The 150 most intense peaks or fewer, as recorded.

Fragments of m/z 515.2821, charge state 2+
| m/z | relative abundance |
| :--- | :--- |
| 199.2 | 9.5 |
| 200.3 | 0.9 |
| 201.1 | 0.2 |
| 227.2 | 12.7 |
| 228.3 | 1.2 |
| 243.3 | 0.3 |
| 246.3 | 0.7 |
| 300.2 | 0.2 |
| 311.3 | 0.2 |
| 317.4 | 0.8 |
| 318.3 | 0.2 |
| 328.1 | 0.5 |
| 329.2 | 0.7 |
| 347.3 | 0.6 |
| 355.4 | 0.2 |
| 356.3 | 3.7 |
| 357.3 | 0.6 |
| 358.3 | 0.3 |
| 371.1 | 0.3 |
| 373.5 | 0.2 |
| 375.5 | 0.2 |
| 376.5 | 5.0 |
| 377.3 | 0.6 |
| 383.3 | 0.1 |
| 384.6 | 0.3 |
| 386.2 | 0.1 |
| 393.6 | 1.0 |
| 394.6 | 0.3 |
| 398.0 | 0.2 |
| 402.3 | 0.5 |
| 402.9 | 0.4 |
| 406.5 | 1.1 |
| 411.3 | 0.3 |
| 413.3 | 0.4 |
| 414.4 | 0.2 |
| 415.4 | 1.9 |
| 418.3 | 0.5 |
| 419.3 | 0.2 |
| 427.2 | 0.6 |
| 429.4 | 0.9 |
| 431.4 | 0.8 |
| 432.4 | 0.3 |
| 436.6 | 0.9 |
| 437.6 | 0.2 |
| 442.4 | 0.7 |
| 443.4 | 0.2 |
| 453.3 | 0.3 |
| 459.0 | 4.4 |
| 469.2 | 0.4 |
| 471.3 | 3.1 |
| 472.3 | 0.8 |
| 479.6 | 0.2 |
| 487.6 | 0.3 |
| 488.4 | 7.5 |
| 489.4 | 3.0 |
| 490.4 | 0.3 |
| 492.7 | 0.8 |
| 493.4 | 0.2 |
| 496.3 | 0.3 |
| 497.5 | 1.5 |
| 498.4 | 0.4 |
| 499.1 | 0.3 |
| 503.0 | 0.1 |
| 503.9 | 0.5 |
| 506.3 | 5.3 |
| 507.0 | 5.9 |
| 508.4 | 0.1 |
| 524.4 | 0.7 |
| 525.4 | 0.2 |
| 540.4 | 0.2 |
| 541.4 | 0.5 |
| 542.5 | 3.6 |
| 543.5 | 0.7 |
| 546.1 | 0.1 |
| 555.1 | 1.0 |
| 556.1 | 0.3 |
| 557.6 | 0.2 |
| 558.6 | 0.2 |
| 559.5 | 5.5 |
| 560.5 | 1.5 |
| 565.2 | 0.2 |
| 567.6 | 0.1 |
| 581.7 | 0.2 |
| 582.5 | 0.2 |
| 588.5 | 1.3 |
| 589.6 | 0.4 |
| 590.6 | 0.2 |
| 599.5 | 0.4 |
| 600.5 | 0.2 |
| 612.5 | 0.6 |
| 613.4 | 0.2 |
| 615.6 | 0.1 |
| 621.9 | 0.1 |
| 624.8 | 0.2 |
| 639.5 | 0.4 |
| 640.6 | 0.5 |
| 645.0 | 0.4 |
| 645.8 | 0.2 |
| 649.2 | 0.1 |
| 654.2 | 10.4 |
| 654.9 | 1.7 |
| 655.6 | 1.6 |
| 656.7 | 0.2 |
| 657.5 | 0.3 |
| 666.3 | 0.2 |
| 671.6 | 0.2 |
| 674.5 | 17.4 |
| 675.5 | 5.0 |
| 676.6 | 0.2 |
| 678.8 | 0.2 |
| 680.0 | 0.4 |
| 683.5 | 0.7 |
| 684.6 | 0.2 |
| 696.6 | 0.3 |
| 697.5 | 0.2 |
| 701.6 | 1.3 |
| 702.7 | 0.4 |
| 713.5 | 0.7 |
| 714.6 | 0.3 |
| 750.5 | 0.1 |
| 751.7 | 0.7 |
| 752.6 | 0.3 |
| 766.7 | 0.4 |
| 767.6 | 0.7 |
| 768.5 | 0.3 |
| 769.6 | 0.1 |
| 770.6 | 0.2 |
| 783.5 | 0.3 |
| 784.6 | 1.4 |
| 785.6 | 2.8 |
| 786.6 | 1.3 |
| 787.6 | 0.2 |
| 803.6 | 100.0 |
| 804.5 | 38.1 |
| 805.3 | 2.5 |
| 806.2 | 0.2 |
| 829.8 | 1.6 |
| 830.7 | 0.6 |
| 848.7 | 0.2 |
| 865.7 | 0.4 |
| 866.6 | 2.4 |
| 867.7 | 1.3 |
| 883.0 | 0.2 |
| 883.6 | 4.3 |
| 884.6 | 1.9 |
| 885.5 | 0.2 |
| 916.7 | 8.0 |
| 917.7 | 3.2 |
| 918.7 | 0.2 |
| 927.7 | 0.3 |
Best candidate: ILEDAGNAVK - 0.99
Elemental formula: C44H76N12O16; Mass error: -0.6 ppm; Share of listed intensity explained: 72%; Bonds covered: 6 of 9; Measured neutral mass: 1028.550 Da
Identified fragments:
mz,ion
803.6,y8
804.5,y8 M+1
674.5,y7
227.2,b2
199.2,a2
916.7,y9
488.4,y5
559.5,y6
675.5,y7 M+1
459.0,y9^2+
883.6,b9
356.3,b3
917.7,y9 M+1
489.4,y5 M+1
785.6,y8-H2O
866.6,b9-NH3
884.6,b9 M+1
560.5,y6 M+1
786.6,y8-H2O M+1
867.7,b9-NH3 M+1
357.3,b3 M+1

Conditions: Source organism: Selaginella moellendorffii. Proteins were digested with trypsin. Instrument = Orbitrap Fusion Lumos. Expect fragment mass errors of up to 0.5 m/z.